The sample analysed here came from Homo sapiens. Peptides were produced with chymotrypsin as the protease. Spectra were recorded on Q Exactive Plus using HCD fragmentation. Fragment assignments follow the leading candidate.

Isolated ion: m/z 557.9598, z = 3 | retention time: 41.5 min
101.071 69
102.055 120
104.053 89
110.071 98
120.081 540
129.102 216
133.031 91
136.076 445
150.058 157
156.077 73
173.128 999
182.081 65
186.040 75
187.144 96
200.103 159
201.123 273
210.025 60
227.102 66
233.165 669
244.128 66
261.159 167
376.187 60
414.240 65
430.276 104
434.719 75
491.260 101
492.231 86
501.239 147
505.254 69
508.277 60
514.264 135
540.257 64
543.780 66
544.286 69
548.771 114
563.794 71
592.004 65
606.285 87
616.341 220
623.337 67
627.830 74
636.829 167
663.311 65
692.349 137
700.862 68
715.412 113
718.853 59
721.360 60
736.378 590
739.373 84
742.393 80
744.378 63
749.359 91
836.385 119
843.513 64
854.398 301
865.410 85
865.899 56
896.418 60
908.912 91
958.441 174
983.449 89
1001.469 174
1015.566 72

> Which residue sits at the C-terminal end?
That is leucine or isoleucine (L/I).

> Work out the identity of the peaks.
{"y4": 430.276, "y6": 616.341, "y7": 715.412, "y8": 843.513, "y10": 1015.566, "y10²⁺": 508.277, "y12²⁺": 636.829, "y13²⁺": 700.862, "y14²⁺": 736.378, "b2": 201.123, "y11-NH3²⁺": 563.794, "y12-H2O²⁺": 627.830, "y13-NH3²⁺": 692.349, "b11-NH3²⁺": 548.771, "a2": 173.128, "immonium Q": 101.071, "immonium E": 102.055}

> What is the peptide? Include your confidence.
SIAQEQGDKVGEARAL (99%)

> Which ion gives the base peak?
The signal at m/z 173.128 is annotated a2: the first 2 residues (SI), charge 1+, minus CO.

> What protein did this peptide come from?
G-protein-signaling modulator 1 (GPSM1, Q86YR5), residues 134 to 149.